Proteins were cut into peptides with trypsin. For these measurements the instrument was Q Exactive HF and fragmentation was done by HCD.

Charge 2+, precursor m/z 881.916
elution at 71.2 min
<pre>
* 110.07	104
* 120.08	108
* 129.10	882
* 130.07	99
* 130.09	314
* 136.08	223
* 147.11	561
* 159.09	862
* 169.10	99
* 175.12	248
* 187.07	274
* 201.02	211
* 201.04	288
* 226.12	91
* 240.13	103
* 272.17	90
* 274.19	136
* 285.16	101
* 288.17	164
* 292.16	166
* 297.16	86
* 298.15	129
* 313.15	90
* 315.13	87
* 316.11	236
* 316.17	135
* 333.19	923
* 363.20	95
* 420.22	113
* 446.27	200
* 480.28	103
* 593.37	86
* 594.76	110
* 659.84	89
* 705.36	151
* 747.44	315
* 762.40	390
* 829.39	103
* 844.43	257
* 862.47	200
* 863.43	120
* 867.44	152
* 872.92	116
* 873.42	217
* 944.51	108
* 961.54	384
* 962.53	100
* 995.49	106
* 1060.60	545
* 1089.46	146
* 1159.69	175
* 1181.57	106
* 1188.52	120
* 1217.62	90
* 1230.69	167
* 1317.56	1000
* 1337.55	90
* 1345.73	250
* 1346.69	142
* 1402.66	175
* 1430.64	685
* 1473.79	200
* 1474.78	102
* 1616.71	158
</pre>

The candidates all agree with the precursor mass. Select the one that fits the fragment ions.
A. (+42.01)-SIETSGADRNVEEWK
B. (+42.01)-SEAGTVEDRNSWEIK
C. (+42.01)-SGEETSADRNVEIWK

(+42.01)-SGEETSADRNVEIWK (C). The number of matched b and y ions is 4 for A, 4 for B and 14 for C.

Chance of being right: 0.99
Interpreted peaks:
147.11	y1+
333.19	y2+
446.27	y3+
944.51	y7+
1217.62	y10+
659.84	y11++
187.07	b2+
316.11	b3+
1089.46	b10+
1188.52	b11+
594.76	b11++
1317.56	b12+
1430.64	b13+
1616.71	b14+
129.10	y1-H2O+
130.09	y1-NH3+
316.17	y2-NH3+
872.92	p-H2O++
873.42	p-NH3++
159.09	W immonium